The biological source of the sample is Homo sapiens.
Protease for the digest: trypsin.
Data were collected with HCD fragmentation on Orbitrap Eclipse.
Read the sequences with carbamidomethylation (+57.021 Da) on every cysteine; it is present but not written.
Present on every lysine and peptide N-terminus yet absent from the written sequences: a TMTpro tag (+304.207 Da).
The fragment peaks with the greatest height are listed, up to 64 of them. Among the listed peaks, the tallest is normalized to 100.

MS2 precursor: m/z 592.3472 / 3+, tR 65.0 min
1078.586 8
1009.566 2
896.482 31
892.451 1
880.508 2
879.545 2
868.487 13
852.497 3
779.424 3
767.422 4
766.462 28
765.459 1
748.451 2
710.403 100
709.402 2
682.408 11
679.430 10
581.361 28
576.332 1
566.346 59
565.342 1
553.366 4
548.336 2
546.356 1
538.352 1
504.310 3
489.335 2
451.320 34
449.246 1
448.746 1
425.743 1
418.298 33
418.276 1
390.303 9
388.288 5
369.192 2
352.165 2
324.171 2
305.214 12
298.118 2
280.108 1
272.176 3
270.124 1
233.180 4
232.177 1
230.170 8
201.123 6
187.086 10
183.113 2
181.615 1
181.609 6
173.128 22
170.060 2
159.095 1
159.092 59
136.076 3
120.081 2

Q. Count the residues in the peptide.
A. 9 residues.

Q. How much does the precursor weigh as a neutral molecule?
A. 1774.020 Da = 3 × (m/z − 1.00728).

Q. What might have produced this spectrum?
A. LYEWISIDK, 99%

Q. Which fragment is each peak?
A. 451.320 [y1] | 566.346 [y2] | 679.430 [y3] | 766.462 [y4] | 879.545 [y5] | 418.298 [b1] | 581.361 [b2] | 710.403 [b3] | 896.482 [b4] | 1009.566 [b5] | 548.336 [y2-H2O] | 748.451 [y4-H2O] | 1078.586 [b6-H2O] | 390.303 [a1] | 553.366 [a2] | 682.408 [a3] | 868.487 [a4] | 173.128 [internal IS-CO] | 183.113 [internal IS-H2O] | 201.123 [internal IS] | 136.076 [imm(Y)] | 159.092 [imm(W)] | 305.214 [tag ion]

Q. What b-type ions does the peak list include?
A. b1, b2, b3, b4 and b5.